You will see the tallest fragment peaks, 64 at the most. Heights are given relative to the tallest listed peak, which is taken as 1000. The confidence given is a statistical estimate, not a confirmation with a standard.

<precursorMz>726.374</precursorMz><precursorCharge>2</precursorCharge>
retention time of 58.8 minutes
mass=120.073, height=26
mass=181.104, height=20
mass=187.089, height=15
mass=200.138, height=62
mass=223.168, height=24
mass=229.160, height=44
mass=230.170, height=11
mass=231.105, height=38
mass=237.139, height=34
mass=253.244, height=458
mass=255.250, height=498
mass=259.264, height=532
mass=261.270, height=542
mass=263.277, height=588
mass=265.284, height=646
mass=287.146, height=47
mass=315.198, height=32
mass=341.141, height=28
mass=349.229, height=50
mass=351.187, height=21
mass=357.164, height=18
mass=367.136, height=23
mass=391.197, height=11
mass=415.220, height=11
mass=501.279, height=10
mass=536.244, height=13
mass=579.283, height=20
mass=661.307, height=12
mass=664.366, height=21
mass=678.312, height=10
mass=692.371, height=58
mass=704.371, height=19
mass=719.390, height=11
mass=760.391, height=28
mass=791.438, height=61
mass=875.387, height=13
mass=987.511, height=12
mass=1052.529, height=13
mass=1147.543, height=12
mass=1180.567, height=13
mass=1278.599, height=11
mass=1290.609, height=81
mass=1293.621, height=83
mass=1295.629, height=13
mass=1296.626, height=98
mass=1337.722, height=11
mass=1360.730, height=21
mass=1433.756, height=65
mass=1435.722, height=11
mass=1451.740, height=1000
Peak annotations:
  501.279 y(4)
  661.307 y(5) +C(+57.02)
  760.391 y(6) +V
  987.511 y(8) +NI
  579.283 b(2) +(+304.21)-C(+57.02)N
  692.371 b(3) +I
  791.438 b(4) +V
  1052.529 b(6) +C(+57.02)T
  1180.567 b(7) +Q
  664.366 a(3)
  1451.740 precursor
Possible sequences:
1. (+304.21)-C(+57.02)NIVC(+57.02)TQPR 0.90
Monoisotopic mass: 1450.7345 Da
Matched intensity: 23%
Cleavages seen: 7 of 8
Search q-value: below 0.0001
Observed mass: 1450.733 Da
Residues whose order the peaks leave open: P8-R9

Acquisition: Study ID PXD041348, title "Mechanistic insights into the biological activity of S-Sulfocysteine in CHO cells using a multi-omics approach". Taxonomy: Cricetulus griseus. Experimental condition: run type: fraction series; strain: CHO-K1 GS; material: cells; extract: tryptic peptides, high pH reversed-phase fraction; fraction: fraction 3. Proteolysis was carried out with trypsin. Acquisition was done on timsTOF Pro.